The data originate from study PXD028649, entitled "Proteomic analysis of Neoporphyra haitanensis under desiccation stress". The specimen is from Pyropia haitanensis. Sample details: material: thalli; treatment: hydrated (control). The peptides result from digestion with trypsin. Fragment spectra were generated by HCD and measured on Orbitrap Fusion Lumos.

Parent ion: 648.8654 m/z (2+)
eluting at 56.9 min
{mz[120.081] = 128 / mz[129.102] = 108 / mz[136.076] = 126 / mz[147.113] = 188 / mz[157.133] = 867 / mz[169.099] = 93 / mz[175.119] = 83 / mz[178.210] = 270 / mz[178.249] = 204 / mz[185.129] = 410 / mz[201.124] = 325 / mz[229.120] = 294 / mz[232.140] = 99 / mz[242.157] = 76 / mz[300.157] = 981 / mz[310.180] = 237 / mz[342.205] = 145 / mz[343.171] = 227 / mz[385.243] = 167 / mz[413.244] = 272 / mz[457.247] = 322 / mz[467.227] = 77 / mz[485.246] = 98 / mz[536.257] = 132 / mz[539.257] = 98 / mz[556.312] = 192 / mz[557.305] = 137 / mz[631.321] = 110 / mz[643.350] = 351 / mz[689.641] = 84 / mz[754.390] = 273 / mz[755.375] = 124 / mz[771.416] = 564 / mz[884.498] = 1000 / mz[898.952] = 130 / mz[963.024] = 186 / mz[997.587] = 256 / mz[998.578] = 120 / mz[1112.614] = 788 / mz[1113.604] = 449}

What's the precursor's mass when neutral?
Taking the proton mass 1.00728 off the m/z and then multiplying by 2 gives 1295.716 Da.

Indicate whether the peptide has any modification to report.
No, there is none to report.

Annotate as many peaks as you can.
{"147.113": "y1", "310.180": "y2", "457.247": "y3", "556.312": "y4", "643.350": "y5", "771.416": "y6", "884.498": "y7", "997.587": "y8", "1112.614": "y9", "185.129": "b2", "300.157": "b3", "413.244": "b4", "129.102": "y1-H2O", "754.390": "y6-NH3", "157.133": "a2", "201.124": "LD-CO internal", "229.120": "LD internal", "342.205": "LDI internal", "120.081": "immonium F", "136.076": "immonium Y"}

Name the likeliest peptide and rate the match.
ALDILQSVFYK (99%)

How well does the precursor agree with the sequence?
The error is +2.9 ppm, given a calculated m/z of 648.8635.

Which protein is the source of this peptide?
Uncharacterized protein (I4F81_003665, A0ACC3BUE5, Pyropia yezoensis), residues 405 to 415 (shared; other genes: 1).